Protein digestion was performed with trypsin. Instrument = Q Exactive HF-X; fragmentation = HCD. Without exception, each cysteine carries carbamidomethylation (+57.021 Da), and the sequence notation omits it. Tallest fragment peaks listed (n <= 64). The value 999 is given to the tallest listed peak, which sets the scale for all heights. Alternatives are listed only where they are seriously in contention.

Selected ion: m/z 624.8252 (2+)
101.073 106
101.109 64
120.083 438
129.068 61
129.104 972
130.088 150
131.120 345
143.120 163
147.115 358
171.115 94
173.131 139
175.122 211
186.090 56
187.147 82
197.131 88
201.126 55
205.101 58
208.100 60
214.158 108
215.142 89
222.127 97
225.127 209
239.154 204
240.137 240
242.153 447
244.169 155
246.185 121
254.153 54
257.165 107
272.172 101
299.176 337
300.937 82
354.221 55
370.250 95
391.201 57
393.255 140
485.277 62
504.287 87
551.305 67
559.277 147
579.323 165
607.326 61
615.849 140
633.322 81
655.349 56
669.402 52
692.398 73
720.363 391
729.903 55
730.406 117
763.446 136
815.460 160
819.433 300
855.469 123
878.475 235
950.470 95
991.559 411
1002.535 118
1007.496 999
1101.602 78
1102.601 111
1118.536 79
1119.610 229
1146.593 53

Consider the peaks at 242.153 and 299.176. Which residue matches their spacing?
Here the gap is 57.023, a match for glycine (G) with its residue mass of 57.021.

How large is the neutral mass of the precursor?
By the relation M = (m/z − 1.00728) × 2, M is 1247.636 Da.

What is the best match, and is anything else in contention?
LQGMVSELTDR (99%)

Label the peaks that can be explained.
  101.073 immonium Q
  175.122 y1
  214.158 a2
  225.127 b2-NH3
  242.153 b2
  299.176 b3
  391.201 y3
  504.287 y4
  559.277 y10-H2O^2+
  720.363 y6
  819.433 y7
  950.470 y8
  1007.496 y9
  1118.536 y10-NH3

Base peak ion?
The ion y9 gives the peak at m/z 1007.496; it corresponds to the last 9 residues (GMVSELTDR), charge 1+.

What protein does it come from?
Glycosyltransferase (CNY62_06940, A0A291BY00, Brochothrix thermosphacta), residues 17 to 27.

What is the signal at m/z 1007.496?
Peak m/z 1007.496 -> y9: the last 9 residues (GMVSELTDR), charge 1+.